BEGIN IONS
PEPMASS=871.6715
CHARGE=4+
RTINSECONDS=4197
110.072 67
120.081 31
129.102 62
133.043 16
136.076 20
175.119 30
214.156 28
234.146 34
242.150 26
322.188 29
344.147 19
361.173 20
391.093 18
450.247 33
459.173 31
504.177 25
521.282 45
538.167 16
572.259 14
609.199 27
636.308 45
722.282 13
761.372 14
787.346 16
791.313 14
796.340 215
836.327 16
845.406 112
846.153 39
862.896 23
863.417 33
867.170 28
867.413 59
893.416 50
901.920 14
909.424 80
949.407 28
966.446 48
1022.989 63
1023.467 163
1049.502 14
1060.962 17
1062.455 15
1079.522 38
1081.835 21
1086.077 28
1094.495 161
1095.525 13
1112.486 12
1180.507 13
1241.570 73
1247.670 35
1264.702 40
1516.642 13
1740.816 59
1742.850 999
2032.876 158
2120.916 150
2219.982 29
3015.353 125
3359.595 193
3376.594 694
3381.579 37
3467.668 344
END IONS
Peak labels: y1 (175.12) | y8 (893.42) | y19 (2120.92) | y19^2 (1060.96) | y20 (2219.98) | y27 (3015.35) | b2 (242.15) | b11 (1264.70) | b11-NH3 (1247.67) | a2 (214.16) | prec-H2O^4 (867.17) | prec-NH3^4 (867.41) | immonium H (110.07) | immonium F (120.08) | immonium C(cam) (133.04) | immonium Y (136.08)
Sequence: QIVKPDVSFIHVSPPDNHGYC[Carbamidomethyl]SLGTSVDC[Carbamidomethyl]VR
Est. probability: 60%
Competing matches: none of these [40%]
Precursor neutral mass: 3482.657 Da

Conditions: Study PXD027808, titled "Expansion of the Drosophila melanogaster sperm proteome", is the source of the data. Species of origin: Drosophila melanogaster. Conditions of this sample: strain: w1118; material: sperm from seminal vesicles; time: 7 days old; medium: cornmeal medium. Cleavage enzyme: trypsin. The instrument in this experiment was Q Exactive.